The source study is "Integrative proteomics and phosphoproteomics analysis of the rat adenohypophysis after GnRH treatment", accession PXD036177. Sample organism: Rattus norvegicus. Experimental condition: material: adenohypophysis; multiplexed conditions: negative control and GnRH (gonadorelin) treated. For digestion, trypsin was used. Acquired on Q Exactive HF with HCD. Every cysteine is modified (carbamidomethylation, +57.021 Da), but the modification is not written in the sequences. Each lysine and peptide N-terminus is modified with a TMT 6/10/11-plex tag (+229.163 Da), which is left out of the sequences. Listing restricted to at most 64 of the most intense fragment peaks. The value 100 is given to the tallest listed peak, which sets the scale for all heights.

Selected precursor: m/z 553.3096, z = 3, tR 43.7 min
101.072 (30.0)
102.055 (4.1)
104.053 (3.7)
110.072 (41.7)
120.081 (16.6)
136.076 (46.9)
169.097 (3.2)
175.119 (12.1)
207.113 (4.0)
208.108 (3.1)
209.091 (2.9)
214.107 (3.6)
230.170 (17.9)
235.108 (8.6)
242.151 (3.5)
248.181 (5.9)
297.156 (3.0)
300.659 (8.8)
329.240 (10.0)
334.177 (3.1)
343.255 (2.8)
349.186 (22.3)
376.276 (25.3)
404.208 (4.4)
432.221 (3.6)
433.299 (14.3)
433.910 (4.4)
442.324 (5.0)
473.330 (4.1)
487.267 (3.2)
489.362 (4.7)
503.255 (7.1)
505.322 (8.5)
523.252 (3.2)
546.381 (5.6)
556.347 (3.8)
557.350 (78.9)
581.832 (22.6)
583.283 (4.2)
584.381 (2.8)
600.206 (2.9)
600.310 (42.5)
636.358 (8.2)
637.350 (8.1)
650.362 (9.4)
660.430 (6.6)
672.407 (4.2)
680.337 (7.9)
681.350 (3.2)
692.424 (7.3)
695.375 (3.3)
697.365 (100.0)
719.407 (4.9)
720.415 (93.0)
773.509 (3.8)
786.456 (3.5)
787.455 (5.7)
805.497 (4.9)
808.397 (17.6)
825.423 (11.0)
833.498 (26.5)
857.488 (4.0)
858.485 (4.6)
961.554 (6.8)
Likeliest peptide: VLDYIQPPAQER - 99%
Elemental formula: C72[13C]4H121N18[15N]O22
Calculated monoisotopic mass: 1656.9038 Da
Precursor mass error: +1.9 ppm
Intensity explained: 68%
Bonds covered: 10 of 11
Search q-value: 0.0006
Stretches of unproven order: Q10-E11
Labelled peaks:
m/z 697.365: y(6)
m/z 720.415: b(4)
m/z 557.350: b(3)
m/z 136.076: imm(Y)
m/z 600.310: y(5)
m/z 101.072: imm(Q)
m/z 833.498: b(5)
m/z 349.186: y(6)^2
m/z 230.170: cleaved tag
m/z 808.397: y(7)-NH3
m/z 175.119: y(1)
m/z 825.423: y(7)
m/z 329.240: b(1)
m/z 300.659: y(5)^2
m/z 680.337: y(6)-NH3
m/z 692.424: a(4)
m/z 503.255: y(4)
m/z 961.554: b(6)
m/z 442.324: b(2)
m/z 404.208: y(7)-H2O^2
m/z 583.283: y(5)-NH3
m/z 102.055: imm(E)
m/z 432.221: y(3)
m/z 242.151: internal IQ
m/z 169.097: internal PA
m/z 523.252: internal PPAQE
m/z 297.156: internal PAQ